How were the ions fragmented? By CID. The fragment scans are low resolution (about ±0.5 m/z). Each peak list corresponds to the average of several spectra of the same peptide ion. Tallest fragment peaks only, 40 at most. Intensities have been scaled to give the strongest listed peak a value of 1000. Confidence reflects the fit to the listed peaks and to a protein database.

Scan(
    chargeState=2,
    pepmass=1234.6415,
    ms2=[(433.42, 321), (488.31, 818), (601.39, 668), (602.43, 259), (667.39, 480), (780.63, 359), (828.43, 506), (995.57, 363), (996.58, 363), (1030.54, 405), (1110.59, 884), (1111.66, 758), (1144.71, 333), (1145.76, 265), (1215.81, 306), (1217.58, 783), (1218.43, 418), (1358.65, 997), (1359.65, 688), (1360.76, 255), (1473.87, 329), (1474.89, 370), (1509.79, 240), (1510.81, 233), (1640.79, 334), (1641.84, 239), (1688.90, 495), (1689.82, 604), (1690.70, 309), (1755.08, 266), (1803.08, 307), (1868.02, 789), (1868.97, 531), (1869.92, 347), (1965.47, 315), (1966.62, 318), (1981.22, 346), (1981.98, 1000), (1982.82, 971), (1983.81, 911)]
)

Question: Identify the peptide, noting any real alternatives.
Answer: [iTRAQ8plex]-QAYLSQDLTNAMNILPESR
Assignment confidence: 99%

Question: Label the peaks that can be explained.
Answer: 488.31 -> y4; 601.39 -> y5; 828.43 -> y7; 1030.54 -> y9; 1144.71 -> y10; 1358.65 -> y12; 1473.87 -> y13; 1688.90 -> y15; 433.42 -> b1; 667.39 -> b3; 780.63 -> b4; 995.57 -> b6; 1110.59 -> b7; 1509.79 -> b11; 1640.79 -> b12; 1755.08 -> b13; 1868.02 -> b14; 602.43 -> y5 13C; 1111.66 -> b7 13C; 1145.76 -> y10 13C; 1359.65 -> y12 13C; 1474.89 -> y13 13C; 1510.81 -> b11 13C; 1641.84 -> b12 13C; 1689.82 -> y15 13C; 1868.97 -> b14 13C